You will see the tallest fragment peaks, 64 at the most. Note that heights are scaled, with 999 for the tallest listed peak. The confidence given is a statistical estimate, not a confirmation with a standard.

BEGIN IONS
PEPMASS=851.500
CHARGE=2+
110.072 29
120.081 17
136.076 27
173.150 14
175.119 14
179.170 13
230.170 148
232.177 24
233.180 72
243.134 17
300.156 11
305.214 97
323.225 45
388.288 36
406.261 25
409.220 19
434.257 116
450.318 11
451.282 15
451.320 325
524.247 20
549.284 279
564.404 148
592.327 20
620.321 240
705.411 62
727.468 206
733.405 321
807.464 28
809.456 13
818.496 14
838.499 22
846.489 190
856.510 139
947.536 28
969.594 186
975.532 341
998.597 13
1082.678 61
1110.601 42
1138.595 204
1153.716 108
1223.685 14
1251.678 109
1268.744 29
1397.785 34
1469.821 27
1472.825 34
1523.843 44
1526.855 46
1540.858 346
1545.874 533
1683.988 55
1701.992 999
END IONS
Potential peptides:
1. [TMTpro]-EDAILEYLK[TMTpro]: 99%
Mods: a TMTpro tag on the N-terminus and a TMTpro tag on K9
Formula: C66[13C]14H130N12[15N]4O23
Calculated monoisotopic mass: 1700.9846 Da
Explained intensity: 73%
Cleavages seen: 8 of 8
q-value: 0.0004
Organism: Python bivittatus
Residues the ladder does not order: none
Annotated peaks:
- y1 +K[TMTpro], 451.320
- y2 +L, 564.404
- y3 +Y, 727.468
- y4 +E, 856.510
- y5 +L, 969.594
- y6 +I, 1082.678
- y7 +A, 1153.716
- y8 +D, 1268.744
- b1 +[TMTpro]-E, 434.257
- b2 +D, 549.284
- b3 +A, 620.321
- b4 +I, 733.405
- b5 +L, 846.489
- b6 +E, 975.532
- b7 +Y, 1138.595
- b8 +L, 1251.678
- y4-H2O, 838.499
- a1, 406.261
- a3, 592.327
- a4, 705.411
- a5, 818.496
- a6, 947.536
- a7, 1110.601
- a8, 1223.685
- precursor, 1701.992
- internal-LE, 243.134
- internal-DAI, 300.156
- immonium Y, 136.076
- cleaved tag, 305.214

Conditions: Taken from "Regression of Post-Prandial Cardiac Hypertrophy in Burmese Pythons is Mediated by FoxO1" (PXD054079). Organism(s): Python bivittatus. Proteolytic enzyme: trypsin. The spectra were recorded on Q Exactive HF-X. Fragment m/z values are singly charged equivalents where a charge could be assigned, and as recorded otherwise.